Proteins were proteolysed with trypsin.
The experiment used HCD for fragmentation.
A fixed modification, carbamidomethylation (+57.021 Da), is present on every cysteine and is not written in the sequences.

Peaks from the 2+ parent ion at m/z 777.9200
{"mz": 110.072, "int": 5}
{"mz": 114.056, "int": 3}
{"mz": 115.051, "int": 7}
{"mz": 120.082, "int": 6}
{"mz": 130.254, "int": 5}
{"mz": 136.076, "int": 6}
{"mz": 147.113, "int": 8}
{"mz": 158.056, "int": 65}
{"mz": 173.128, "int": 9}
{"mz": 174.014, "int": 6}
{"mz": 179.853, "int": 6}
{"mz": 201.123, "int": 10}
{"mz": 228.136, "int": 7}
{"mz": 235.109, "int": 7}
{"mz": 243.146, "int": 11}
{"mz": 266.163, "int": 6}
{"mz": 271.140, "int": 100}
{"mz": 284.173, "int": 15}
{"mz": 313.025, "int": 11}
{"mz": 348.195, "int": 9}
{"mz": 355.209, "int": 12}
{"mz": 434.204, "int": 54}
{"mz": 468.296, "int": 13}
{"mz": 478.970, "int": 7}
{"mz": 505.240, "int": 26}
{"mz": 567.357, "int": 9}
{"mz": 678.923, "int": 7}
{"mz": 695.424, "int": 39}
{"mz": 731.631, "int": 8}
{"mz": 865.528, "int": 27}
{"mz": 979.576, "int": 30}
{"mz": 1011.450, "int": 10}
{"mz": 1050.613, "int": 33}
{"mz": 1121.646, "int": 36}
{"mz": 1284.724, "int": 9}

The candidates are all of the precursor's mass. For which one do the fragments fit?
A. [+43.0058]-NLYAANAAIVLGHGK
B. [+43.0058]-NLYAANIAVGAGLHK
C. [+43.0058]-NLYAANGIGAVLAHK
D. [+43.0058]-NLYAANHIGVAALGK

C, sequence [+43.0058]-NLYAANGIGAVLAHK. Matched b and y fragment ions: 10 for A, 11 for B, 15 for C and 10 for D.

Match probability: 90%
Fragment ions: 110.072 [Imm-H]; 136.076 [Imm-Y]; 147.113 [y1]; 158.056 [b1]; 228.136 [internal GIG]; 235.109 [internal YA]; 243.146 [a2]; 266.163 [y2-H2O]; 271.140 [b2]; 284.173 [y2]; 348.195 [internal LYA]; 355.209 [y3]; 434.204 [b3]; 468.296 [y4]; 505.240 [b4]; 567.357 [y5]; 695.424 [y7]; 865.528 [y9]; 979.576 [y10]; 1050.613 [y11]; 1121.646 [y12]; 1284.724 [y13]